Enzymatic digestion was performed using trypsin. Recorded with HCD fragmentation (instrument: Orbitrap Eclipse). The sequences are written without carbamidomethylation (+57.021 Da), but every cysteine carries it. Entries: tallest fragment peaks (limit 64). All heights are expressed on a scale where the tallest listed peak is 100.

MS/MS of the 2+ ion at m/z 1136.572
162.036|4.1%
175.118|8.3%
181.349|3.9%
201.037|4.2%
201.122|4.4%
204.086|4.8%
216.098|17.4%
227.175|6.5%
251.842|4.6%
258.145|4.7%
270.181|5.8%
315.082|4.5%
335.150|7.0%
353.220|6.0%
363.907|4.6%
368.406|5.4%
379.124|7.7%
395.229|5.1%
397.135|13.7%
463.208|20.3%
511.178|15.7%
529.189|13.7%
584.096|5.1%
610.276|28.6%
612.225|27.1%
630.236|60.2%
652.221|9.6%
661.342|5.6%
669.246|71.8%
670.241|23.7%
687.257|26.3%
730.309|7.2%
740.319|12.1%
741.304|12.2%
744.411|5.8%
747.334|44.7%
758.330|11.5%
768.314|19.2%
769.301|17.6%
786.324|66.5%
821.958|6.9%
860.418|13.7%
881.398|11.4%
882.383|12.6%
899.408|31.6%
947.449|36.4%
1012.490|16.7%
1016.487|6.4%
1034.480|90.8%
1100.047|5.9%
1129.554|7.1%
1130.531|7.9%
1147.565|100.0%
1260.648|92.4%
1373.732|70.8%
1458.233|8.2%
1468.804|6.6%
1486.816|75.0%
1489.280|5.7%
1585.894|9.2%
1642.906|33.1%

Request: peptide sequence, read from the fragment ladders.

From precursor m/z 1136.572 and charge 2+, the neutral mass comes to 2271.129 Da.

In the y series, reading runs from the C-terminus and begins at water plus a proton (19.018):
y1 175.118: +156.100 = R
y2 335.150: +160.032 = C(+57.02)
y3 463.208: +128.058 = Q
y4 610.276: +147.068 = F
y5 747.334: +137.058 = H
y6 860.418: +113.084 = L/I
y7 947.449: +87.031 = S
y8 1034.480: +87.031 = S
y9 1147.565: +113.085 = L/I
y10 1260.648: +113.083 = L/I
y11 1373.732: +113.084 = L/I
y12 1486.816: +113.084 = L/I
y13 1585.894: +99.078 = V
y14 1642.906: +57.012 = G
From the last y ion up to MH+: 629.23 = an unresolved gap

b series | from N-terminus | start H+ (1.007):
b(n) 529.189: +528.182 = an unresolved gap
b(n) 630.236: +101.047 = T
b(n) 687.257: +57.021 = G
b(n) 786.324: +99.067 = V
b(n) 899.408: +113.084 = L/I
b(n) 1012.490: +113.082 = L/I

Partial sequence: [gap 528.182]TGVLLLLSSLHFQCR. L = Leu or Ile.

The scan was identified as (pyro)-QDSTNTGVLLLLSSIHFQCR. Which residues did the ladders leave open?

Gap 528.182 -> (pyro)-QDSTN (528.182)
Calculated mass 2271.132 Da; observed 2271.129 Da.

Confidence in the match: near certain, 99%
Labelled peaks: 175.118 y1; 335.150 y2; 463.208 y3; 610.276 y4; 747.334 y5; 860.418 y6; 947.449 y7; 1034.480 y8; 1147.565 y9; 1260.648 y10; 1373.732 y11; 1486.816 y12; 1585.894 y13; 1642.906 y14; 821.958 y14^2+; 529.189 b5; 630.236 b6; 687.257 b7; 786.324 b8; 899.408 b9; 1012.490 b10; 730.309 y5-17; 1129.554 y9-18; 1130.531 y9-17; 1468.804 y12-18; 397.135 b4-18; 511.178 b5-18; 612.225 b6-18; 669.246 b7-18; 768.314 b8-18; 769.301 b8-17; 881.398 b9-18; 882.383 b9-17; 758.330 a8; 201.122 LS internal; 216.098 TN internal; 227.175 LL internal; 258.145 TGV internal; 270.181 GVL internal